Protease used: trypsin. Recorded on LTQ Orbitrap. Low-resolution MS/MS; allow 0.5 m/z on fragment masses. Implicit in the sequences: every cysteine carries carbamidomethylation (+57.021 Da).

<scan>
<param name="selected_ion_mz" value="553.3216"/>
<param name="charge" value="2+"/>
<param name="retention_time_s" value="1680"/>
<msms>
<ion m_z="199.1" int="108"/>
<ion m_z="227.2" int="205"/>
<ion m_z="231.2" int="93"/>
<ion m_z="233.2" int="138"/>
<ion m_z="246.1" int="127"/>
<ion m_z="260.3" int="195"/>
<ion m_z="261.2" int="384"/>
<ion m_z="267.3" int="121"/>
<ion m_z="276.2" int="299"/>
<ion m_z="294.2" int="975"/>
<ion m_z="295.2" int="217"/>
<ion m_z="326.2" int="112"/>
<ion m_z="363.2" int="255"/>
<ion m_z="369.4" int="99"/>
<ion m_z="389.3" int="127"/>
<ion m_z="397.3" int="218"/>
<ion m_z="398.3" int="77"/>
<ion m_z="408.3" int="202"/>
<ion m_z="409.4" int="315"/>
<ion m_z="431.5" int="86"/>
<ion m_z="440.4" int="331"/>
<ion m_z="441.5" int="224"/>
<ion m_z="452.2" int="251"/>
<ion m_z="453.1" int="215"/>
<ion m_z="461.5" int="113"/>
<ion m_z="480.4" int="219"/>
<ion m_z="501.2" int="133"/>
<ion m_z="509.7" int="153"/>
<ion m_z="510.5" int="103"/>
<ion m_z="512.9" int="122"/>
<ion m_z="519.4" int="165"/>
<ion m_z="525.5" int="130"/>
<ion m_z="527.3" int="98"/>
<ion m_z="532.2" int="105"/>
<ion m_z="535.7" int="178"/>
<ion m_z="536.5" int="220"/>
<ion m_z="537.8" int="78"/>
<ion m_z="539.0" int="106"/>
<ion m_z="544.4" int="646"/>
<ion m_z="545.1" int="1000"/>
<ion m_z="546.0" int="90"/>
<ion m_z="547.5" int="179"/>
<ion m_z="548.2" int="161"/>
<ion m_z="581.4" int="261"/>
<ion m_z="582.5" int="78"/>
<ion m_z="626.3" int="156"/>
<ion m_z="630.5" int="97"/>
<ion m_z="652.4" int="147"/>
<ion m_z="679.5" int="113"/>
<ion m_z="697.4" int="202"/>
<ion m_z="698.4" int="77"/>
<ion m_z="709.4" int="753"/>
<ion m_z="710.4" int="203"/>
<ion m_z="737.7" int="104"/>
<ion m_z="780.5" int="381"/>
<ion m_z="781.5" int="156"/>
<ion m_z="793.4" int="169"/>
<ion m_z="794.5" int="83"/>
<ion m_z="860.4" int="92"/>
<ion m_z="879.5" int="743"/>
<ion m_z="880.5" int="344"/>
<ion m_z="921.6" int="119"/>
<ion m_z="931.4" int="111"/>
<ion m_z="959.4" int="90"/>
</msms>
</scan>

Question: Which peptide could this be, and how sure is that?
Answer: {"LIVAGATAYAR": 0.99}

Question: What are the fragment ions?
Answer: 227.2 is b2 | 246.1 is y2 | 326.2 is b3 | 369.4 is a4 | 397.3 is b4 | 398.3 is b4 13C | 409.4 is y3 | 440.4 is y9++ | 480.4 is y4 | 525.5 is b6 | 544.4 is precursor-H2O++ | 581.4 is y5 | 582.5 is y5 13C | 652.4 is y6 | 679.5 is b8-H2O | 697.4 is b8 | 698.4 is b8 13C | 709.4 is y7 | 710.4 is y7 13C | 780.5 is y8 | 781.5 is y8 13C | 879.5 is y9 | 880.5 is y9 13C